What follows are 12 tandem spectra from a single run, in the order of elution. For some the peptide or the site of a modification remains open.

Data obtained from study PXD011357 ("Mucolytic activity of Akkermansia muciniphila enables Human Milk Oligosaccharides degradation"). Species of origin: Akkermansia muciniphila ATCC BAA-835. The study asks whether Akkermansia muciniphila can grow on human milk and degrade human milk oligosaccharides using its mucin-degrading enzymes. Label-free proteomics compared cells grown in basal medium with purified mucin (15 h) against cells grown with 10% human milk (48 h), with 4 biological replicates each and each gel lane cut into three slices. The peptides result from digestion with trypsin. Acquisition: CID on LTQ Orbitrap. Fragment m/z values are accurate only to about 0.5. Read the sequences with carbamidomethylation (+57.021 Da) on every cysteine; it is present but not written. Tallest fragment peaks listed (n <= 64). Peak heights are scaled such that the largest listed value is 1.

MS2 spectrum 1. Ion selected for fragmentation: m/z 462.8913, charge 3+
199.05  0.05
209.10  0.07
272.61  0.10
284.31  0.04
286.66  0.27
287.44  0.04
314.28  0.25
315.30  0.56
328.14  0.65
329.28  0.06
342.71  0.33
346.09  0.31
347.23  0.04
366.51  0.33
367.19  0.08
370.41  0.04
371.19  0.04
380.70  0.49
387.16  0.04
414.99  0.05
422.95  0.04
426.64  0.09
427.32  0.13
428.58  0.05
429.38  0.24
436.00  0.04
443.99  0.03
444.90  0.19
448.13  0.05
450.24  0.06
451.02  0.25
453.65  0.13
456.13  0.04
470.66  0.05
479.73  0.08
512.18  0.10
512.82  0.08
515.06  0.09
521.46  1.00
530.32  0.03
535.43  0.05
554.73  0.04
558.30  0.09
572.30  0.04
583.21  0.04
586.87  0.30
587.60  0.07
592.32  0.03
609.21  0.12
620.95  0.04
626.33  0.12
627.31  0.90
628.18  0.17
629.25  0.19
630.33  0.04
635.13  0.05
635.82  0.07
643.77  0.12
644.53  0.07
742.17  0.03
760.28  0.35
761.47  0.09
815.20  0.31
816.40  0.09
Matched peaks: 209.10 b2, 286.66 b5^2+ or b8^3+, 314.28 y7^2+, 315.30 b6^2+, 328.14 b3-H2O, 346.09 b3, 380.70 b7^2+, 429.38 b8^2+, 479.73 b9^2+, 512.18 y11-H2O^2+ or y6-H2O, 521.46 y11^2+, 530.32 y6, 572.30 b5, 592.32 b12^2+, 620.95 b13^2+, 627.31 y7, 628.18 y7 isotope, 629.25 b6, 630.33 b6 isotope, 760.28 b7, 761.47 b7 isotope
Peptide candidates:
* HAHPEGMPTPGAGK - confident, 99%
Neutral mass: 1385.652 Da

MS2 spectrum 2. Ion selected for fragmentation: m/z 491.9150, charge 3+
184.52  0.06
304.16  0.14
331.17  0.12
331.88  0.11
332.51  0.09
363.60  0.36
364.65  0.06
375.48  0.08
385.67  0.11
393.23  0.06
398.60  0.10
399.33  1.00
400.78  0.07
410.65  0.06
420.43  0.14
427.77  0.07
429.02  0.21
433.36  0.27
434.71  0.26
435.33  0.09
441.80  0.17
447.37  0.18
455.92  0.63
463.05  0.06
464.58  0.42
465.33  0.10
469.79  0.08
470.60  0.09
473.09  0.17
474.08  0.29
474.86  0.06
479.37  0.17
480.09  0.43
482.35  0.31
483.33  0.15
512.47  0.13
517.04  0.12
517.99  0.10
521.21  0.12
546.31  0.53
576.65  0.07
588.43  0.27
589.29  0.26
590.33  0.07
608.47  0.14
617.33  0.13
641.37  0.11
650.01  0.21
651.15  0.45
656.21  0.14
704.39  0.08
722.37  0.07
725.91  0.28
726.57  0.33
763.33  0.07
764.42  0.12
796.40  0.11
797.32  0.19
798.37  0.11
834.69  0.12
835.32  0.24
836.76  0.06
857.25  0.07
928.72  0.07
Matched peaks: 304.16 y2, 385.67 b6^2+, 399.33 b3, 400.78 y7-H2O^2+, 420.43 b7-H2O^2+, 433.36 y3, 455.92 b8-H2O^2+, 464.58 b8^2+, 512.47 b9-H2O^2+, 521.21 b9^2+, 546.31 y4, 617.33 y5, 704.39 y6, 928.72 b8
Peptide candidates:
* IREQENSALEER - confident, 99%
Neutral mass: 1472.723 Da

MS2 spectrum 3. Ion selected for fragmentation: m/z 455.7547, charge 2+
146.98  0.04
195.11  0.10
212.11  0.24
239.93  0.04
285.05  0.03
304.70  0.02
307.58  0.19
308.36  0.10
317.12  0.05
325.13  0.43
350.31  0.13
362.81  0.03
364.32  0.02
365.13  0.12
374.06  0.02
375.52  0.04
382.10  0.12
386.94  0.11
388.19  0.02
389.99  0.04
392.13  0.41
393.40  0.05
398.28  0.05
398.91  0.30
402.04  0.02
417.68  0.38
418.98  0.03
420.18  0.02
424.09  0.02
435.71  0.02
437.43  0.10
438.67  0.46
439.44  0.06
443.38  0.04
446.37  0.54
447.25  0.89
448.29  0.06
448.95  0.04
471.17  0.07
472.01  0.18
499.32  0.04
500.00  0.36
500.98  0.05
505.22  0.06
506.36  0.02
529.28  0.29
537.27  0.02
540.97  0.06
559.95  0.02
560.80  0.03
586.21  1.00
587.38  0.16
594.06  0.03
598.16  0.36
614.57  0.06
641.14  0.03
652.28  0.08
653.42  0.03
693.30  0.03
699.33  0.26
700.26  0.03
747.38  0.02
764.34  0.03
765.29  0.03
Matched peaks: 146.98 y1, 195.11 b2-NH3, 212.11 b2, 317.12 y3, 325.13 b3, 350.31 y7^2+, 365.13 b4-NH3, 382.10 b4, 398.91 y8^2+, 446.37 precursor-H2O^2+, 529.28 y5, 586.21 y6, 587.38 y6 isotope, 693.30 b7, 699.33 y7, 700.26 y7 isotope, 747.38 b8-NH3, 764.34 b8
Peptide candidates:
* NPLGPDVAK - confident, 99%
Neutral mass: 909.495 Da

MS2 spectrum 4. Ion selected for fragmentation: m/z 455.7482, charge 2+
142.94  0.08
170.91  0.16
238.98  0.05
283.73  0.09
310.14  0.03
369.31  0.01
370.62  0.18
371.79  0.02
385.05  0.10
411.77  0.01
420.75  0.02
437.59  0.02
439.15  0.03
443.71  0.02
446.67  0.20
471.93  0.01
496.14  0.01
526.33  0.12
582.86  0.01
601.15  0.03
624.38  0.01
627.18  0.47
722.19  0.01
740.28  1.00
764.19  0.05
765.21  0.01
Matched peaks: 142.94 a2, 170.91 b2, 310.14 y2, 370.62 y6^2+, 385.05 b4, 439.15 y3, 446.67 precursor-H2O^2+, 526.33 y4, 601.15 b6, 627.18 y5, 740.28 y6, 764.19 b7, 765.21 b7 isotope
Peptide candidates:
* GIITSEYK - confident, 99%
Neutral mass: 909.482 Da

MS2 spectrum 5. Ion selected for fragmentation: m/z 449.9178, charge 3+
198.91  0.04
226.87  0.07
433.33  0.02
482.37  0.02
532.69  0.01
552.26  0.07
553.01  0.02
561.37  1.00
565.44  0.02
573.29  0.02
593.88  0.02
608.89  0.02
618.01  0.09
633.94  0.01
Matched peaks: 552.26 y10-H2O^2+, 561.37 y10^2+, 618.01 y11^2+
Peptide candidates:
* IIGTGSYVPERR - probable, 90%
Neutral mass: 1346.732 Da

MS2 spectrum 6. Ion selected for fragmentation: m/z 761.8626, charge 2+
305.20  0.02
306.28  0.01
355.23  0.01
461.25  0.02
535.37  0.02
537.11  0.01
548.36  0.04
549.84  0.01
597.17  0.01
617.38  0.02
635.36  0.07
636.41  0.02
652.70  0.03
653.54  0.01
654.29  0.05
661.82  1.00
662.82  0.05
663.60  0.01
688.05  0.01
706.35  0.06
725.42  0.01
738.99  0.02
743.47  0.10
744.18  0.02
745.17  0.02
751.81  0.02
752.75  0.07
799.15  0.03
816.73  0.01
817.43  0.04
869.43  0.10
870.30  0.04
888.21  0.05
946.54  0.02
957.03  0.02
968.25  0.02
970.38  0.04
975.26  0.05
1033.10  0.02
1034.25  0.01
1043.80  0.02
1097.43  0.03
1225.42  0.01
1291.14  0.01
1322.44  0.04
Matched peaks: 461.25 y4, 548.36 y5, 635.36 y6, 654.29 b7, 661.82 y13^2+, 706.35 y7, 817.43 b8, 869.43 y8, 870.30 y8 isotope, 1097.43 y10, 1322.44 y13
Peptide candidates:
* SLPGAEVYASSNDGR - confident, 99%
Neutral mass: 1521.711 Da

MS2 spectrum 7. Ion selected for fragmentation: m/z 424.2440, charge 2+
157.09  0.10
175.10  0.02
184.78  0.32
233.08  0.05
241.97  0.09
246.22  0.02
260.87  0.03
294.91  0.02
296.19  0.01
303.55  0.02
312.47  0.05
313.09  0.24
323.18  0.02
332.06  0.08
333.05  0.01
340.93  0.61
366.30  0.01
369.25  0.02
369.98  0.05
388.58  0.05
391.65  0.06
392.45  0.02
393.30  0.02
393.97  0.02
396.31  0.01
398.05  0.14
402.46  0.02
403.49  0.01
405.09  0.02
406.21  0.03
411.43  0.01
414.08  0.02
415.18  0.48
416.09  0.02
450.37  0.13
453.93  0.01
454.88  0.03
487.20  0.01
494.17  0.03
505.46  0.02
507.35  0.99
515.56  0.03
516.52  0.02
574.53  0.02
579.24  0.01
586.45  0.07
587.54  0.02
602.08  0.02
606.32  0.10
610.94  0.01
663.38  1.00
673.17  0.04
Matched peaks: 157.09 a2, 175.10 y1, 184.78 b2, 241.97 b3, 313.09 a4, 323.18 b4-H2O, 332.06 y7^2+, 340.93 b4, 388.58 y8^2+, 398.05 b5, 415.18 precursor-H2O^2+, 450.37 y4, 507.35 y5, 602.08 b7, 606.32 y6, 663.38 y7, 673.17 b8
Peptide candidates:
* ALGVGGFAR - confident, 99%
Neutral mass: 846.473 Da

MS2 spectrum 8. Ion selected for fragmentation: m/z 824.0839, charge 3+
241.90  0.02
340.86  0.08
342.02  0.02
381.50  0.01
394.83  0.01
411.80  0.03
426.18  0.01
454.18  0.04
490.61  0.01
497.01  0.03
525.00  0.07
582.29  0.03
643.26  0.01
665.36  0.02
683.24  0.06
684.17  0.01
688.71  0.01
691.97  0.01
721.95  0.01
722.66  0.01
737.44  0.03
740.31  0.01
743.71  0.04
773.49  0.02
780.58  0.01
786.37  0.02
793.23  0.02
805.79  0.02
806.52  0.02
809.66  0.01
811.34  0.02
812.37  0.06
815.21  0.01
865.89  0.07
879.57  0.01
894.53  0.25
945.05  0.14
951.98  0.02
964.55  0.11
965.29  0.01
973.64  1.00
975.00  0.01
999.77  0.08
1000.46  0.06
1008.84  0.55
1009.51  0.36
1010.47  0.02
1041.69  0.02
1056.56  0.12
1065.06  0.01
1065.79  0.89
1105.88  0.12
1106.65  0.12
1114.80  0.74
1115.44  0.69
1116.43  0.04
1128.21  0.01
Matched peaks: 340.86 b3, 454.18 b4, 525.00 b5, 582.29 b6, 683.24 b7, 684.17 b7 isotope, 743.71 y22^3+, 786.37 y23^3+, 865.89 y16^2+, 894.53 y17^2+, 945.05 y18^2+, 964.55 y19-H2O^2+ or y19-NH3^2+, 973.64 y19^2+, 999.77 y20-H2O^2+, 1008.84 y20^2+, 1056.56 y21-H2O^2+, 1065.79 y21^2+, 1105.88 y22-H2O^2+, 1114.80 y22^2+
Peptide candidates:
* IQVIAGTGANATAEAIHM(ox)TQEAEK - likely, 65%
* IQVIAGTGANSTAEAIHMTQEAEK - unlikely, 25%
Different peptides fit this precursor.
Neutral mass: 2469.230 Da

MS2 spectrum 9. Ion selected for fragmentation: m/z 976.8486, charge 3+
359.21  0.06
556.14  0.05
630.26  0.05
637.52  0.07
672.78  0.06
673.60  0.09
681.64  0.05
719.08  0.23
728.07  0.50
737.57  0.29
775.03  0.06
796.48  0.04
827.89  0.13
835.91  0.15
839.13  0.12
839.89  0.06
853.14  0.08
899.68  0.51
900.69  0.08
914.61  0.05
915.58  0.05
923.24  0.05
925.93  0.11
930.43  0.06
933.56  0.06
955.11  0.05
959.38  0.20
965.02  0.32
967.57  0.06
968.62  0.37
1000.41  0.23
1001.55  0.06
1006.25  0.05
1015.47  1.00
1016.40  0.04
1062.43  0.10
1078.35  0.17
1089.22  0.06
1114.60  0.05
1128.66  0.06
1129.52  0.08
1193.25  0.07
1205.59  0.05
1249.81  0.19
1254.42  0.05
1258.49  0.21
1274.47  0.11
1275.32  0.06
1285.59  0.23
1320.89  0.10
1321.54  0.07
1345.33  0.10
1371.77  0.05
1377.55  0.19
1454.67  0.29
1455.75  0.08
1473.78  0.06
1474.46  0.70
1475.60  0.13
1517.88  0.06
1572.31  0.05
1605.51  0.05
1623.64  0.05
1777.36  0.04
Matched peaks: 673.60 b13^2+, 719.08 y14-H2O^2+ or y14-NH3^2+, 728.07 y14^2+, 737.57 b14^2+, 827.89 y16^2+, 835.91 b16^2+, 925.93 y18^2+, 965.02 b18^2+, 1000.41 y10, 1001.55 y10 isotope, 1015.47 b19^2+, 1078.35 b10, 1128.66 b21^2+, 1129.52 y11, 1205.59 b23-H2O^2+, 1249.81 b24^2+ or y24-H2O^2+, 1258.49 y12 or y24^2+, 1274.47 b12, 1275.32 b12 isotope, 1285.59 b25^2+, 1320.89 b26^2+, 1345.33 b13, 1377.55 b27^2+, 1454.67 y14, 1455.75 y14 isotope, 1474.46 b14, 1475.60 b14 isotope
Peptide candidates:
* AIIDPPKDDIPVAEPVEETPETAAAALR - confident, 99%
Neutral mass: 2927.524 Da

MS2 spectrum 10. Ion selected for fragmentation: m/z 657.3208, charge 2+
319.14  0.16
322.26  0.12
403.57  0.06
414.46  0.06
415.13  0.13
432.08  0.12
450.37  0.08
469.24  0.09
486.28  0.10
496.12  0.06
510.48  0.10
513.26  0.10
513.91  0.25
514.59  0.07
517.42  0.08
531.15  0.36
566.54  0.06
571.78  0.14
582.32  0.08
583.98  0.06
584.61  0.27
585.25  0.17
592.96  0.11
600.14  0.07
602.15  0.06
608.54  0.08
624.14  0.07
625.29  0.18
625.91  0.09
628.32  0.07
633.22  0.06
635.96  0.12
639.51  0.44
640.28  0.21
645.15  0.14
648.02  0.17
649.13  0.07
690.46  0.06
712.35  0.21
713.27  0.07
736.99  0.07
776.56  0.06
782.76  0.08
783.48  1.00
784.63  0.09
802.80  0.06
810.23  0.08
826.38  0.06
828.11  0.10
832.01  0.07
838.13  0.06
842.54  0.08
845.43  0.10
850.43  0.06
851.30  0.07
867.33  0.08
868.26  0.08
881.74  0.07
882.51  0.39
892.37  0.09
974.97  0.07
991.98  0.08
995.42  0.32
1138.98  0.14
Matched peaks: 319.14 b3, 322.26 y2, 415.13 b4-NH3, 432.08 b4, 469.24 y3, 513.26 b5-H2O, 531.15 b5, 571.78 y9^2+, 585.25 b6-NH3, 712.35 y5, 783.48 y6, 784.63 y6 isotope, 845.43 b8, 882.51 y7, 995.42 y8
Peptide candidates:
* NGM(ox)LVAQDFFR - confident, 99%
Neutral mass: 1312.627 Da

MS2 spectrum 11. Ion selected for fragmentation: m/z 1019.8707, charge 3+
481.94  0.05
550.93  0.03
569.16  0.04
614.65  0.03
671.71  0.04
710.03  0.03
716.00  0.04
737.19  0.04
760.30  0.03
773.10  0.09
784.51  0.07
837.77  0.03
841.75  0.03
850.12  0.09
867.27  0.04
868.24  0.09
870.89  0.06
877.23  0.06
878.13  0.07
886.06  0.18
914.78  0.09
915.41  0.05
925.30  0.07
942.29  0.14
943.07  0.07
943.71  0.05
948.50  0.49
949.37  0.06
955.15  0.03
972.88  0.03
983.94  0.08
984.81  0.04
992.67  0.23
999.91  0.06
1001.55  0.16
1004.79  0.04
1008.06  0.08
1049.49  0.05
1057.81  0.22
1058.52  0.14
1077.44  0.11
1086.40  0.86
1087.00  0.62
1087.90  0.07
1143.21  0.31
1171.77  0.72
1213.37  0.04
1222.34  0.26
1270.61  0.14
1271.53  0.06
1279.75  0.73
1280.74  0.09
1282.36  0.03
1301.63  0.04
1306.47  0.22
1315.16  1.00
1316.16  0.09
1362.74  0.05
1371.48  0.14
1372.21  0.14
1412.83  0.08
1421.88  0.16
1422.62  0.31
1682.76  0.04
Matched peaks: 716.00 b7, 773.10 b8, 784.51 y15^2+, 841.75 y16^2+, 868.24 b9-H2O or y17-H2O^2+, 886.06 b9, 914.78 y27^3+, 942.29 y9, 948.50 y28^3+, 992.67 y19^2+, 1057.81 y20^2+, 1058.52 b21^2+, 1077.44 y21-H2O^2+, 1086.40 y21^2+, 1143.21 y22^2+, 1171.77 y23^2+, 1222.34 y24^2+, 1270.61 y25-H2O^2+, 1279.75 y25^2+, 1306.47 y26-NH3^2+ or y26-H2O^2+, 1315.16 y26^2+, 1371.48 y27^2+, 1422.62 y28^2+, 1682.76 y16
Peptide candidates:
* TITIADTGIGMTEADLVENLGTIAHSGTKK - confident, 99%
Neutral mass: 3056.590 Da

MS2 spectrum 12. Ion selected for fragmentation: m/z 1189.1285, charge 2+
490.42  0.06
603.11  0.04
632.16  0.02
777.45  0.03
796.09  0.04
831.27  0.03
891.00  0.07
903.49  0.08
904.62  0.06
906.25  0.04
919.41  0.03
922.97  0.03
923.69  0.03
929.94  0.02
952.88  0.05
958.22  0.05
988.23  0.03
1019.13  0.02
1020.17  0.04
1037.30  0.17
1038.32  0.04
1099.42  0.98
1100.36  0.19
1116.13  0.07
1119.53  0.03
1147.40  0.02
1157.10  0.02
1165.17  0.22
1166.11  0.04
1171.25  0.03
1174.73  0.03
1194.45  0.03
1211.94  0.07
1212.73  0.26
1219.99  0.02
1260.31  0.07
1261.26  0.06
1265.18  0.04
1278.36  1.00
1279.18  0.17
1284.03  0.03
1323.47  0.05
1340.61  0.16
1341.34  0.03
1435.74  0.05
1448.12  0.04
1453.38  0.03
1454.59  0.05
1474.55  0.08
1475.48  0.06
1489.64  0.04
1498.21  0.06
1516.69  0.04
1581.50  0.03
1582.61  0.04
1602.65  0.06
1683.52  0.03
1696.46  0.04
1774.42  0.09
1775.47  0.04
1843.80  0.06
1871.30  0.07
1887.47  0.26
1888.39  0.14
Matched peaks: 603.11 y5, 796.09 b7, 903.49 y8, 904.62 y8 isotope, 906.25 b8-H2O, 1020.17 b9-NH3, 1037.30 b9, 1038.32 b9 isotope, 1099.42 y10, 1100.36 y10 isotope, 1147.40 b10-H2O, 1165.17 b10, 1166.11 b10 isotope, 1194.45 y11-H2O, 1212.73 y11, 1260.31 b11-H2O, 1261.26 b11-H2O isotope, 1278.36 b11, 1279.18 b11 isotope, 1323.47 y12-NH3, 1340.61 y12, 1435.74 y13-H2O, 1474.55 b13, 1475.48 b13 isotope, 1602.65 b14, 1774.42 b16, 1775.47 b16 isotope, 1843.80 y16
Peptide candidates:
* GYELAFDQLQLPVQGDLPVFK - confident, 99%
Neutral mass: 2376.242 Da